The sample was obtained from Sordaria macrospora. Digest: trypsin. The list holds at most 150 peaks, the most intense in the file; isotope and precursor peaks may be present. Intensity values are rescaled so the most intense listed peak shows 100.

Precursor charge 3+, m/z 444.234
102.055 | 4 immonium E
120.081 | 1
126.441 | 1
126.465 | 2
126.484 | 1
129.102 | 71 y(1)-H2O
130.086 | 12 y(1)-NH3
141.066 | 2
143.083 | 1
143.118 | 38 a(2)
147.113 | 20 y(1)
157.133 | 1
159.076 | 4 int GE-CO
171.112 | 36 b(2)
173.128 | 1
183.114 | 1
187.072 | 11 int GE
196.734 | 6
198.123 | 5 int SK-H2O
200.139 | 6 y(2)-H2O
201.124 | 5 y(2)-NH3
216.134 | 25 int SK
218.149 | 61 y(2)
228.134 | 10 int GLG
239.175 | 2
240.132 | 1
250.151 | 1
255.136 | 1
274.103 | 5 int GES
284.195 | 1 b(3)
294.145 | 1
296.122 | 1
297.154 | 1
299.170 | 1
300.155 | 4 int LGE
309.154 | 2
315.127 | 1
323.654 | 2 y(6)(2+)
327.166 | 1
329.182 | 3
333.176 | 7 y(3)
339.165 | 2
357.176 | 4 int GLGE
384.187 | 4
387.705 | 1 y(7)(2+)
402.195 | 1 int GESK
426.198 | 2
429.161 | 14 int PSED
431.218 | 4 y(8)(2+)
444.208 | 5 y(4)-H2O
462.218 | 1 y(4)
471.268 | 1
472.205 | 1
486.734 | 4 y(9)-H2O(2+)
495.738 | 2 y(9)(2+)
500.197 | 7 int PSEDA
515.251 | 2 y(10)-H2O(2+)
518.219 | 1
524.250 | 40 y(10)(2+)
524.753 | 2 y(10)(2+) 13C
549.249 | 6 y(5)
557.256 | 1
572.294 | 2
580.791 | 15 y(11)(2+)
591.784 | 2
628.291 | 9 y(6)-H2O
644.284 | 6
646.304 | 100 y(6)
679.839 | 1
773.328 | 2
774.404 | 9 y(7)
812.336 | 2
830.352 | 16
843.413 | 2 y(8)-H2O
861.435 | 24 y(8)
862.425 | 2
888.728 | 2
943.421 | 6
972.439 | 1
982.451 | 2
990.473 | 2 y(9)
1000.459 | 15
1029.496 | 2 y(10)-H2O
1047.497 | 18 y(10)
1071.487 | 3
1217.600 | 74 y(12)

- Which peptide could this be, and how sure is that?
  - LGLGESKPSEDAK | confident, 99%